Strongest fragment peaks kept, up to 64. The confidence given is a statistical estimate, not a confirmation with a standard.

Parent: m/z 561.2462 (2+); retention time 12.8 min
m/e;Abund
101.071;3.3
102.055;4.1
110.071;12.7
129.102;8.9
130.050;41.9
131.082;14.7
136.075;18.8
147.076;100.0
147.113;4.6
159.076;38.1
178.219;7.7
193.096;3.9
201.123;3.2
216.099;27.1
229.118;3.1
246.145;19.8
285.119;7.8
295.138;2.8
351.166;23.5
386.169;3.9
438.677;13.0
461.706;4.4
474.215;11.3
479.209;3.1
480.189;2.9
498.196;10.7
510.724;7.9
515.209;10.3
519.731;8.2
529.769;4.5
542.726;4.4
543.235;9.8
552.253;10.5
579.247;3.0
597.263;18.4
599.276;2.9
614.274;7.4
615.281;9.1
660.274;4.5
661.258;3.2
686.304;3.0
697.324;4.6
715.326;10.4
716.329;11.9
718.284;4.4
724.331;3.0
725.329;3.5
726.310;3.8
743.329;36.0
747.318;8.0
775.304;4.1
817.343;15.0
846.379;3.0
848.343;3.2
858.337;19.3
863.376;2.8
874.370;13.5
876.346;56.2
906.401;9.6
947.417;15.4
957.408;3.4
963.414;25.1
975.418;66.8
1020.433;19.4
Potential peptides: {"TGGYGSHSEVQ": "99%"}
Intensity explained: 70%
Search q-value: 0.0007
Precursor neutral mass: 1120.478 Da
Residues whose order the peaks leave open: none
Fragment annotation: [(101.071, "imm. Q"), (102.055, "imm. E"), (110.071, "imm. H"), (130.050, "y1-NH3"), (131.082, "a2"), (136.075, "imm. Y"), (147.076, "y1"), (159.076, "b2"), (216.099, "b3"), (229.118, "y2-NH3"), (246.145, "y2"), (438.677, "b9 2+"), (479.209, "b10-H2O 2+"), (510.724, "y10 2+"), (599.276, "y5"), (660.274, "b7"), (686.304, "y6"), (725.329, "y7-H2O"), (726.310, "y7-NH3"), (743.329, "y7"), (747.318, "b8"), (848.343, "a9"), (858.337, "b9-H2O"), (876.346, "b9"), (906.401, "y8"), (947.417, "a10"), (957.408, "b10-H2O"), (963.414, "y9"), (975.418, "b10"), (1020.433, "y10")]

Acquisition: Sample conditions: run type: standard; material: synthetic tryptic peptide pool. The peptide ions were fragmented by HCD; the mass spectrometer was Orbitrap Fusion ETD. The sample consists of synthetic peptides.